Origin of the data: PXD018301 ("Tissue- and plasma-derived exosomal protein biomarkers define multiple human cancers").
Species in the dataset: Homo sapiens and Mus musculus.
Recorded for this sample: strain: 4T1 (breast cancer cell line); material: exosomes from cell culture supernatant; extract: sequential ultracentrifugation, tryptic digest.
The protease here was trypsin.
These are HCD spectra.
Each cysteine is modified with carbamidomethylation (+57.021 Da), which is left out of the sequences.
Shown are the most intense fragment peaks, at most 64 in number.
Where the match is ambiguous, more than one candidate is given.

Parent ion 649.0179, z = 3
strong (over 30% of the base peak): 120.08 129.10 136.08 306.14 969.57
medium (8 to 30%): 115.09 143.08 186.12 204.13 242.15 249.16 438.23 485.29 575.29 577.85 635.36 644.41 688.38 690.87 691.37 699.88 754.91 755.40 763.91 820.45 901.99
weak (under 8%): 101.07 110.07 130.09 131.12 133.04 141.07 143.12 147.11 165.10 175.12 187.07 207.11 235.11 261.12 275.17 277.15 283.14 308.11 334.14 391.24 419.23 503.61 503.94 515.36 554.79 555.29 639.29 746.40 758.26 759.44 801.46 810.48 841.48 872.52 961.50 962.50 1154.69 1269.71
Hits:
- AAYLQEN[Deamidated]GKPLDEVLRK: 0.99
PTMs: deamidation on N7
Elemental formula: C86H141N23O28
Calculated monoisotopic mass: 1944.0316 Da
Cleavages seen: 12 of 16
Organism: Mus musculus
Stretches of unproven order: G8-K9, V14-R16
Fragment annotation:
immonium Q	101.07
a2+	115.09
y1-H2O+	129.10
y1-NH3+	130.09
immonium Y	136.08
b2+	143.08
y1+	147.11
internal GK	186.12
internal AY-CO	207.11
internal AY	235.11
internal LQ	242.15
internal YL-CO	249.16
internal YL	277.15
b3+	306.14
a4+	391.24
b4+	419.23
y8++	485.29
y4+	515.36
y10++	577.85
y11++	635.36
y5+	644.41
y12-H2O++	690.87
y12-NH3++	691.37
y12++	699.88
y13-H2O++	754.91
y13-NH3++	755.40
y6+	759.44
y13++	763.91
y14++	820.45
y7+	872.52
y15++	901.99
y8+	969.57
y10+	1154.69
y11+	1269.71